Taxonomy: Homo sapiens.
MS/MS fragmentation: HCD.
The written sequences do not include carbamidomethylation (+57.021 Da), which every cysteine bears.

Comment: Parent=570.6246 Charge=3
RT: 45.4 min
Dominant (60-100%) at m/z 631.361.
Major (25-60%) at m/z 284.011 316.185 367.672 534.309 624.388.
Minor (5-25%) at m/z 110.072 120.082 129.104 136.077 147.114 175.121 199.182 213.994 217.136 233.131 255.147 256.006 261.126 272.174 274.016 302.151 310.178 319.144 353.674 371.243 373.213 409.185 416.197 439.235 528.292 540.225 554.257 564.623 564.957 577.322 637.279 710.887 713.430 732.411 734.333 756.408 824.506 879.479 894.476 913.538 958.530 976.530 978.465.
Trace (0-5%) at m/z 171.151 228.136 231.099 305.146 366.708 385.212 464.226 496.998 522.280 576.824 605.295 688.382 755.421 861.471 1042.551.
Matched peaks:
* 631.361 = y5
* 316.185 = y5++
* 367.672 = b7++
* 534.309 = y4
* 540.225 = b5
* 732.411 = y6
* 637.279 = b6
* 416.197 = b8++
* 120.082 = imm(F)
* 272.174 = y2
* 439.235 = internal PPPF
* 371.243 = y3
* 528.292 = y9-H2O++
* 136.077 = imm(Y)
* 319.144 = b6++
* 110.072 = imm(H)
* 255.147 = y2-NH3
* 261.126 = internal PY
* 734.333 = b7
* 958.530 = y8-H2O
* 233.131 = internal PY-CO
* 879.479 = y7
* 175.121 = y1
* 409.185 = b4
* 564.957 = p-H2O+++ M+1
* 577.322 = y10-H2O++ M+1
* 978.465 = b9
* 976.530 = y8
* 564.623 = p-H2O+++
* 366.708 = y6++
* 576.824 = y10-H2O++
* 861.471 = y7-H2O
Sequences that fit:
1) AEAHMPPPFTPYVPR [very strong]
PTMs: none
Precursor error: +7.3 ppm
Cleavages seen: 11 of 14
Protein: Mechanosensitive cation channel TMEM63A (TMEM63A, O94886)
Organism: Homo sapiens